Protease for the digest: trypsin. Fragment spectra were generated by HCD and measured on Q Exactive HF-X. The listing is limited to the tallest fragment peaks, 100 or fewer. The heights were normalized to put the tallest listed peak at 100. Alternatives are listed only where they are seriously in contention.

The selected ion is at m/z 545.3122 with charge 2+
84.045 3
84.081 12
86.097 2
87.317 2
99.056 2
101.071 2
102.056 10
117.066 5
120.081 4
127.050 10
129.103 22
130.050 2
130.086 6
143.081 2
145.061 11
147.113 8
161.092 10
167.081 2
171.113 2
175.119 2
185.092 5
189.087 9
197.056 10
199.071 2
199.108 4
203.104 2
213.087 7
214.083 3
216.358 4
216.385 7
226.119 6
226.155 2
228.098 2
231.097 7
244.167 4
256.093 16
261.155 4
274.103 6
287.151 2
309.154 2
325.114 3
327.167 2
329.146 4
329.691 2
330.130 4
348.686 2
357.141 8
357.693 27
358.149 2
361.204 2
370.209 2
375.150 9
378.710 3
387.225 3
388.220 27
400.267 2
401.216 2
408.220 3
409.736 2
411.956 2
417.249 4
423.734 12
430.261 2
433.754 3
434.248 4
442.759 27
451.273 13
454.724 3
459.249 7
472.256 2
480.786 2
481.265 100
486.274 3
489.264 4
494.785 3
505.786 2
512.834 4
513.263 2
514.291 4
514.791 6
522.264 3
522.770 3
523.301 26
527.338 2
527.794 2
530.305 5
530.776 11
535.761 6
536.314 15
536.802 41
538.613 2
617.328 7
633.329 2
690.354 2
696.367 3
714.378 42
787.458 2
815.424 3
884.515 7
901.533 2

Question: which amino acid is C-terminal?
Lysine (K).

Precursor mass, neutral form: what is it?
The m/z less the proton mass (1.00728), all multiplied by 2, is 1088.610 Da.

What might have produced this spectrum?
TSPTFRRPK
How sure: 0.98
Lower-ranked matches: -

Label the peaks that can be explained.
84.08  Imm-K-17
120.08  Imm-F
129.10  y1-18
130.09  y1-17
147.11  y1
161.09  a2
189.09  b2
226.16  y2-18
244.17  y2
400.27  y3
423.73  b7^2
442.76  y7-17^2
451.27  y7^2
472.26  b8^2
486.27  y8-17^2
494.79  y8^2
536.31  p-18^2
536.80  p-17^2
690.35  b6
787.46  y6-17
884.52  y7-17
901.53  y7
Another precursor seems to contribute: GSETPGATPGSK [z=2] - b2 145.06, b3 274.10, b4 375.15, y4 388.22, y5 489.26, y7 617.33, y8 714.38, y9 815.42